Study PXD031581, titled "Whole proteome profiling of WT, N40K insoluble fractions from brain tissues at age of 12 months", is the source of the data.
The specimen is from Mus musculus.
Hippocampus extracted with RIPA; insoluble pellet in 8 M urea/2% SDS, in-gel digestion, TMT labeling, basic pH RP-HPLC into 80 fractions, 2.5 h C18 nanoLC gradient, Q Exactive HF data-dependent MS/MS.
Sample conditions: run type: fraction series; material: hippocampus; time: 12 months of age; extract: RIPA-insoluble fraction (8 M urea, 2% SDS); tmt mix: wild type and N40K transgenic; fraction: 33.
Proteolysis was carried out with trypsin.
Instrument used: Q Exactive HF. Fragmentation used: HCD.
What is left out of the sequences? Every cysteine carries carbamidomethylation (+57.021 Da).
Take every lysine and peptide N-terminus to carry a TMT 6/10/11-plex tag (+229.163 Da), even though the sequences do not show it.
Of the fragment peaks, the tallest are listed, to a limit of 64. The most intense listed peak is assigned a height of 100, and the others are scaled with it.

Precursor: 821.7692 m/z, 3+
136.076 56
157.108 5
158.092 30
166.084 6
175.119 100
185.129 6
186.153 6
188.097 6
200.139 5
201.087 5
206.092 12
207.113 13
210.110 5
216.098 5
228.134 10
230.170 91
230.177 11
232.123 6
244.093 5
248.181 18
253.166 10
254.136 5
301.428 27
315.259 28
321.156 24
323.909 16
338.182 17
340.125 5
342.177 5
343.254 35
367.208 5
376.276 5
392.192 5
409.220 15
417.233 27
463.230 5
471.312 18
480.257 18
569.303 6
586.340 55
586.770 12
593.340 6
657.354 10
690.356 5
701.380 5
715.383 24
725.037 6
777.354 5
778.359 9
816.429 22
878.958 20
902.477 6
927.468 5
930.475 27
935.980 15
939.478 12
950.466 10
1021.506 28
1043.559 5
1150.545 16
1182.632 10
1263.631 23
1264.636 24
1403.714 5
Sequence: LQDETNLRLEAENNLAAYR selected as M+1
How sure: strong
Modified residues: only the fixed ones; Molecular formula: C102[13C]4H173N30[15N]O36; Backbone bonds with an ion: 16 of 18
Peaks accounted for: 175.119: y1; 338.182: y2; 409.220: y3; 480.257: y4; 593.340: y5; 950.466: y8; 1021.506: y9; 1150.545: y10; 1263.631: y11; 343.254: b1; 471.312: b2; 586.340: b3; 715.383: b4; 816.429: b5; 930.475: b6; 1043.559: b7; 157.108: y1-H2O; 158.092: y1-NH3; 321.156: y2-NH3; 392.192: y3-NH3; 463.230: y4-NH3; 690.356: y6-NH3; 1182.632: b8-NH3; 315.259: a1; 902.477: a6; 185.129: LA internal; 200.139: NL-CO internal; 201.087: EA internal; 216.098: TN internal; 228.134: NL internal; 244.093: QD internal; 342.177: NNL internal; 136.076: imm(Y); 230.170: tag ion; 1264.636: y11+i